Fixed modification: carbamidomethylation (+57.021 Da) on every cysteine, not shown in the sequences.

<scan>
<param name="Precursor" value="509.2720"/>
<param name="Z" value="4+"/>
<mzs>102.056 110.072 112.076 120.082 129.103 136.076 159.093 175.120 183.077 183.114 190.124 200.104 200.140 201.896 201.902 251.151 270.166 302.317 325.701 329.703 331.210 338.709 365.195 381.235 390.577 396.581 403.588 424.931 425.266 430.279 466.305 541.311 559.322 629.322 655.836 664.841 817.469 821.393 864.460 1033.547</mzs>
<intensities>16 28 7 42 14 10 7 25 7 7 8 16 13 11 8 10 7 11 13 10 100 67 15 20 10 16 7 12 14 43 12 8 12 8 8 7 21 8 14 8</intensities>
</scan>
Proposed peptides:
1. NIHINDNVLHSAFEVGVR, very high, 99%
Chemical formula: C89H140N28O27; Calculated monoisotopic mass: 2033.0443 Da; Precursor mass error: +7.2 ppm; Matched intensity: 54%; Protein: GDP-L-fucose synthase (GFUS, A0A3Q1M2A1); Position in protein: 186-203; Organism: Bos taurus; Residues the ladder does not order: N1-H3, I4-N7, V8-L9, G16-V17
Fragment assignments:
102.06 → Imm-E
110.07 → Imm-H
120.08 → Imm-F
175.12 → y1
200.14 → a2
251.15 → IH internal
331.21 → y3
365.20 → b3
430.28 → y4
541.31 → y5-H2O
559.32 → y5
629.32 → b11^2+
655.84 → b12-H2O^2+
664.84 → b12^2+
821.39 → b7
864.46 → y8
1033.55 → b9

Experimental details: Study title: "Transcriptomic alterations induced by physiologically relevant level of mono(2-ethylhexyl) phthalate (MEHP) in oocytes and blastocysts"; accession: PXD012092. The origin of the sample is Bos taurus. The study tests whether a physiologically relevant residual level of MEHP (20 nM) during in vitro maturation of bovine oocytes alters the oocytes and the blastocysts derived from them. The oocytes were matured with or without MEHP for 22 h, and a feasibility proteomic comparison was made on pools of 200 mature oocytes per group (control and MEHP). Conditions of this sample: material: in vitro matured oocytes (pool of 200). Protease used: trypsin. The mass spectrometer used for acquisition was Q Exactive.